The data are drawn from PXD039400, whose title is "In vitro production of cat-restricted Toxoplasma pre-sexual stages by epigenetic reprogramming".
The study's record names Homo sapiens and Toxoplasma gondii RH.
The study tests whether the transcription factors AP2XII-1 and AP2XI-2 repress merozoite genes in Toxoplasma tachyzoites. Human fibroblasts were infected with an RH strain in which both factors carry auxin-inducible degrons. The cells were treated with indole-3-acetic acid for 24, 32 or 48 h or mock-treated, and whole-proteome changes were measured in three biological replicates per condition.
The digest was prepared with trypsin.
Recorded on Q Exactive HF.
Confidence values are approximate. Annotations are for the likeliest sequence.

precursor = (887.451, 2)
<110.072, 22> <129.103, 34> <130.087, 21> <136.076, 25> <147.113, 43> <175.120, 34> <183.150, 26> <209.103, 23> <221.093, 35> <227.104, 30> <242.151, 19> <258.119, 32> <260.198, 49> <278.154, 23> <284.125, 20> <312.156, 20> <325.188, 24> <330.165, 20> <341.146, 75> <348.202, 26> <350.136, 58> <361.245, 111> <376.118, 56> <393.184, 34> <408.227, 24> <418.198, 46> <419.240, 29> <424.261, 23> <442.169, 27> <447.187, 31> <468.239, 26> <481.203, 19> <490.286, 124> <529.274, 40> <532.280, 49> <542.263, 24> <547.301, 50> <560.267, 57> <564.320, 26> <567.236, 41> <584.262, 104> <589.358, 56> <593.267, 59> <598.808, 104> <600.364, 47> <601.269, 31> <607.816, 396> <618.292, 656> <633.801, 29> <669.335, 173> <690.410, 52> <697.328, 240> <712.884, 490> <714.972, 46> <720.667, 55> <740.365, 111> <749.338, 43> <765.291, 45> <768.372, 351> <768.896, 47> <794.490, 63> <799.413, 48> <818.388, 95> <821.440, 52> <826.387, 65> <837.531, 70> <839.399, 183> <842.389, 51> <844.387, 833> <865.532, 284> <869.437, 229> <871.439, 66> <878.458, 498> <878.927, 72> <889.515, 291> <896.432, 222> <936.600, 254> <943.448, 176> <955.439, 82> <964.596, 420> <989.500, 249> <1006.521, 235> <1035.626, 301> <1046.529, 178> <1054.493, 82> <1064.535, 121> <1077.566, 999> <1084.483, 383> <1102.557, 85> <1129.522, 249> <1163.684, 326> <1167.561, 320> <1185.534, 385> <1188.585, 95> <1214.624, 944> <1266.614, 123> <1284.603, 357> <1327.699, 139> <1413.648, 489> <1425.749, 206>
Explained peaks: 147.11 y1, 260.20 y2, 361.25 y3, 490.29 y4, 589.36 y5, 690.41 y6, 821.44 y7, 878.46 y8, 1006.52 y9, 1077.57 y10, 1214.62 y11, 607.82 y11²⁺, 1327.70 y12, 712.88 y13²⁺, 221.09 b2, 350.14 b3, 447.19 b4, 560.27 b5, 697.33 b6, 768.37 b7, 896.43 b8, 1084.48 b10, 1185.53 b11, 593.27 b11²⁺, 1284.60 b12, 1413.65 b13, 129.10 y1-H2O, 130.09 y1-NH3, 989.50 y9-NH3, 598.81 y11-H2O²⁺, 768.90 y14-NH3²⁺, 542.26 b5-H2O, 584.26 b11-H2O²⁺, 1266.61 b12-H2O, 633.80 b12-H2O²⁺, 749.34 b14-NH3²⁺, 532.28 a5, 669.34 a6, 878.93 precursor-NH3²⁺, 209.10 internal HA, 227.10 internal EP, 284.13 internal GEP, 312.16 internal TVE-H2O, 330.17 internal TVE, 348.20 internal PIH, 419.24 internal PIHA, 547.30 internal PIHAQ, 110.07 imm H, 136.08 imm Y
Match: YGEPIHAQGMTVETLK (confidence 99%)
Molecular formula: C78H124N20O25S | Theoretical neutral mass: 1772.8767 Da | Cleavages seen: 14 of 15 | Protein match: 1-acyl-sn-glycerol-3-phosphate acyltransferase,putative (BN1205_090430, B9PPK8) | Residues: 230-245 | Residues the ladder does not order: Y1-G2
Likely also present: VLRPQVTAVAQQNQGEVPEPQDMK (3+), giving 278.15 y2, 618.29 y5, 794.49 b7, 844.39 y7, 865.53 b8, 964.60 b9, 1035.63 b10, 1129.52 y10, 1163.68 b11